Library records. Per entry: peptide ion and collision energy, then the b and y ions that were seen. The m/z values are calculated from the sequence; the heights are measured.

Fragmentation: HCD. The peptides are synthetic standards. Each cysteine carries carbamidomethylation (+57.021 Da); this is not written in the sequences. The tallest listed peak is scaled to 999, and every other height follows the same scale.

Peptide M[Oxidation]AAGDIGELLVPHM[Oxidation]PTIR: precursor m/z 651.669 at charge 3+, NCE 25
175.119|27 y1
219.080|666 b2
288.203|5 y2
290.117|338 b3
347.138|43 b4
385.703|39 y6 2+
434.229|560 y7 2+
462.165|110 b5
483.763|174 y8 2+
486.303|79 y4
540.305|53 y9 2+
575.249|75 b6
596.847|89 y10 2+
632.271|11 b7
633.339|44 y5
660.834|7 b13 2+
661.368|44 y11 2+
689.879|426 y12 2+
734.352|9 b14 2+
746.421|201 y13 2+
761.313|83 b8
770.398|41 y6
803.935|106 y14 2+
832.445|659 y15 2+
867.451|999 y7
867.964|618 y16 2+
874.398|127 b9
903.483|101 y17 2+
966.519|108 y8
987.482|103 b10
1079.603|43 y9
1086.550|35 b11
1192.687|13 y10
1321.730|3 y11
1378.751|7 y12

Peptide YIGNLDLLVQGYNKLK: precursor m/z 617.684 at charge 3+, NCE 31
147.113|127 y1
260.197|71 y2
277.155|160 b2
334.176|22 b3
361.713|16 y6 2+
388.292|36 y3
425.743|29 y7 2+
475.277|45 y8 2+
502.335|56 y4
531.819|39 y9 2+
561.303|15 b5
588.361|99 y10 2+
645.874|99 y11 2+
665.398|65 y5
676.330|44 b6
702.417|132 y12 2+
722.420|345 y6
759.438|67 y13 2+
787.949|999 y14 2+
789.414|116 b7
844.491|205 y15 2+
850.478|336 y7
902.498|49 b8
949.547|395 y8
1062.631|233 y9
1175.715|87 y10
1290.742|87 y11
1403.826|17 y12

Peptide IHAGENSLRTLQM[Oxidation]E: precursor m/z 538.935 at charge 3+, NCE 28
148.060|245 y1
251.150|572 b2
295.096|425 y2
322.187|156 b3
355.167|31 b7 2+
379.209|17 b4
423.154|28 y3
489.759|58 b9 2+
508.251|44 b5
540.283|239 b10 2+
596.825|509 b11 2+
622.294|46 b6
660.855|999 b12 2+
709.326|65 b7
734.372|204 b13 2+
793.387|63 y6
1192.643|18 b11

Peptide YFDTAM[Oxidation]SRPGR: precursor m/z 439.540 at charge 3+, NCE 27
175.119|16 y1
243.151|3 y4 2+
286.667|8 y5 2+
311.139|45 b2
329.193|51 y3
360.185|11 y6 2+
395.703|47 y7 2+
426.166|13 b3
446.227|313 y8 2+
503.740|999 y9 2+
572.326|5 y5
577.275|504 y10 2+

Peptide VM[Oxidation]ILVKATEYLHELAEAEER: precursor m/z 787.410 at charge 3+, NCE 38
175.119|329 y1
247.111|999 b2
304.162|440 y2
360.195|476 b3
473.279|142 b4
504.241|326 y4
542.257|321 y9 2+
633.284|160 y5
704.321|356 y6
817.405|650 y7
830.894|151 y14 2+
894.942|270 y15 2+
944.476|101 y16 2+
946.448|758 y8
1083.506|594 y9
1196.591|181 y10
1359.654|161 y11
1589.744|92 y13
1660.781|88 y14

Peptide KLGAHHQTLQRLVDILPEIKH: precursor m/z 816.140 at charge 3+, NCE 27
156.077|999 y1
242.186|29 b2
284.172|90 y2
370.245|14 b4
397.256|77 y3
507.304|53 b5
623.351|70 y5
635.860|31 b11 2+
644.363|24 b6
736.435|22 y6
741.936|43 b13 2+
772.421|22 b7
799.450|259 b14 2+
837.999|20 y14 2+
849.519|53 y7
855.992|99 b15 2+
902.028|37 y15 2+
912.534|447 b16 2+
970.557|72 y16 2+
1025.581|420 b18 2+
1039.087|64 y17 2+
1082.124|446 b19 2+
1103.116|33 y19 2+
1146.171|731 b20 2+

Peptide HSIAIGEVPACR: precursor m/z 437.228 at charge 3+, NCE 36
175.119|154 y1
225.098|222 b2
252.123|231 y4 2+
261.655|6 b5 2+
290.166|77 b6 2+
335.150|84 y2
338.182|127 b3
406.187|310 y3
409.219|293 b4
503.239|999 y4
522.303|84 b5
579.325|98 b6
602.308|50 y5
708.367|108 b7
731.350|9 y6
788.372|27 y7

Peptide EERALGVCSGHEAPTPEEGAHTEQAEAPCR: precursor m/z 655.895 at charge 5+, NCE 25
175.119|41 y1
216.605|194 y3 2+
252.123|62 y4 2+
335.150|36 y2
432.202|646 y3
442.867|14 y12 3+
466.214|34 b13 3+
486.231|16 b4
503.239|473 y4
531.238|15 y9 2+
532.247|37 b15 3+
561.246|678 y15 3+
598.777|95 b11 2+
599.767|84 y10 2+
632.282|293 y5
635.286|35 y11 2+
650.627|45 b18 3+
663.299|291 b12 2+
663.796|360 y12 2+
698.817|999 b13 2+
703.319|160 y6
728.318|240 y13 2+
738.999|16 b21 3+
739.659|22 y20 3+
747.344|70 b14 2+
755.405|94 b7
772.682|21 b22 3+
792.839|197 y14 2+
797.868|645 b15 2+
815.696|143 b23 3+
831.378|75 y7
841.365|654 y15 2+
858.382|268 b24 3+
882.061|239 b25 3+
891.889|26 y16 2+
910.915|85 b17 2+
915.435|20 b8
925.075|174 b26 3+
960.420|32 y8
1039.466|25 b20 2+
1040.455|18 y19 2+
1059.489|15 b10
1061.468|54 y9
1196.548|15 b11
1198.527|20 y10
1325.590|16 b12